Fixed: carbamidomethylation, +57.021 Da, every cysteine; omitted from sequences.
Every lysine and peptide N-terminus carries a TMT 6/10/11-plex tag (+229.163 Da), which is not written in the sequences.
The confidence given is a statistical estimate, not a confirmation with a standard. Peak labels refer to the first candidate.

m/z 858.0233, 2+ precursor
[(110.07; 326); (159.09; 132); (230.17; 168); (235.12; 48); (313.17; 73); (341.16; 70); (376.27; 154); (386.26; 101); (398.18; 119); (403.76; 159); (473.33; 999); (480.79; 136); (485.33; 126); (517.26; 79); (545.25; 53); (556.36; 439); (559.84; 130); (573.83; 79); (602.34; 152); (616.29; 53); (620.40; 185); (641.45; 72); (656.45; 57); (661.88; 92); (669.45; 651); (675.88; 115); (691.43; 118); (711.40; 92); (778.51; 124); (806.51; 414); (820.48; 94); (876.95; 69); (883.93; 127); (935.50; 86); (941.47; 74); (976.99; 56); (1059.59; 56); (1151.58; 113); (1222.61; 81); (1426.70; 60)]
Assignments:
mz,ion
230.17,whole tag
376.27,y1
656.45,b4
1059.59,y8
Leading candidate: VTLLPDATLGEK
Probability: 60%
Precursor neutral mass: 1714.032 Da
Looks chimeric with: GVVAIHPGWGFASEDEAFPK [z=3] - b2 386.26, y2 473.33, b3 485.33, b4 556.36, y3 620.40, b5 669.45, y4 691.43, b6 806.51, y5 820.48, y6 935.50, y8 1151.58, y9 1222.61, y11 1426.70

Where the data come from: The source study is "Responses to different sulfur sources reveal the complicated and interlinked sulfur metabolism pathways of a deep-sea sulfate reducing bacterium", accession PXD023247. Derived from Oceanidesulfovibrio marinus. The sample: run type: fraction series; strain: CS1; material: cells. Digestion protease: trypsin. MS instrument: Q Exactive Plus | fragmentation: HCD.